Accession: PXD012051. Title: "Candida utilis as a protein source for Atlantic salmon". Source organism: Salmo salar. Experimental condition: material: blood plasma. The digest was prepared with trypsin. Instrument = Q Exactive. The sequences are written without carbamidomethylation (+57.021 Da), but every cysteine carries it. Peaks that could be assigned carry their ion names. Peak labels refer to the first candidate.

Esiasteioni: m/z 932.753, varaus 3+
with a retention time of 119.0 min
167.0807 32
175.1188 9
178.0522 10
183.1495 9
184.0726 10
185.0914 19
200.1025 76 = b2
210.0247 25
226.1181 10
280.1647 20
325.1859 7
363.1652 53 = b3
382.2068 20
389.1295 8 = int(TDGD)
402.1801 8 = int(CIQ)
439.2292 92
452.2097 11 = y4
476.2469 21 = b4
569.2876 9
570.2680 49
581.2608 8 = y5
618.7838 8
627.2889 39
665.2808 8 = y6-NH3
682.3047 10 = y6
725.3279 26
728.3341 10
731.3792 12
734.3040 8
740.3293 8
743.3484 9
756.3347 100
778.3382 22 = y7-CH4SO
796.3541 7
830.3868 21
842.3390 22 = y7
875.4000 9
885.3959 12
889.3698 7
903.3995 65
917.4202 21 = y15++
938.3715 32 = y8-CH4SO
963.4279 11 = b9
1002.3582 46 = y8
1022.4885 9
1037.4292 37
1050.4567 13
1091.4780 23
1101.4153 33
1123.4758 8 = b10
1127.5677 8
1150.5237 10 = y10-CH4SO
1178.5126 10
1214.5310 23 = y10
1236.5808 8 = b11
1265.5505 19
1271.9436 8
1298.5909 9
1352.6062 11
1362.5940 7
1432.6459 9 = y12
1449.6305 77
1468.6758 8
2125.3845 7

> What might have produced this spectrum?
AQYITDGDVCIQAFLVCCTEM(ox)ASK, 0.95

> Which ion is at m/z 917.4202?
m/z 917.4202, ion y15++, the last 15 residues (CIQAFLVCCTEMASK), charge 2+.

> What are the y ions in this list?
y4, y5, y6, y7, y8, y10, y12 and y15.